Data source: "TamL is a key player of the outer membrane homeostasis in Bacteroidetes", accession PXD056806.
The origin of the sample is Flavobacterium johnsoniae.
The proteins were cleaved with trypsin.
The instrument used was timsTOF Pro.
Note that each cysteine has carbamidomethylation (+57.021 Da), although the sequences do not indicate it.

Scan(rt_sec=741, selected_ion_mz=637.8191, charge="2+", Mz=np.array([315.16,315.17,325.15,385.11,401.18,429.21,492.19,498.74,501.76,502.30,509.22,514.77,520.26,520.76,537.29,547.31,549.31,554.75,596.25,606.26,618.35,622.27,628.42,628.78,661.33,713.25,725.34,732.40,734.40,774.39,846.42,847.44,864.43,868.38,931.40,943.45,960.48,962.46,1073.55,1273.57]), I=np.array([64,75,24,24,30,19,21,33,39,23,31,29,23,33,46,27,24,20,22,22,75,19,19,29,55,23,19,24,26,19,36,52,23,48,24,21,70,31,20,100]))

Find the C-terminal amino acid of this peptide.
Lysine, i.e. K.

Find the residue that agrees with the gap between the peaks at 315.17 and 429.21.
Subtraction gives 114.04, which matches the residue mass of asparagine (N) (114.04).

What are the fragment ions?
- 547.31: y5
- 618.35: y6 +A
- 732.40: y7 +N
- 846.42: y8 +N
- 960.48: y9 +N
- 1073.55: y10 +L
- 537.29: y10 2+
- 315.17: b3 +NSL
- 429.21: b4 +N
- 943.45: y9-NH3
- 401.18: int. NNAT

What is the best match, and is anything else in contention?
* NSLNNNATVAEK [0.95]

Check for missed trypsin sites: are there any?
No missed sites.

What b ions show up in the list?
b3 and b4.

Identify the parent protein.
Outer membrane protein beta-barrel domain-containing protein (Fjoh_0072, A5FNV8), residues 162 to 173.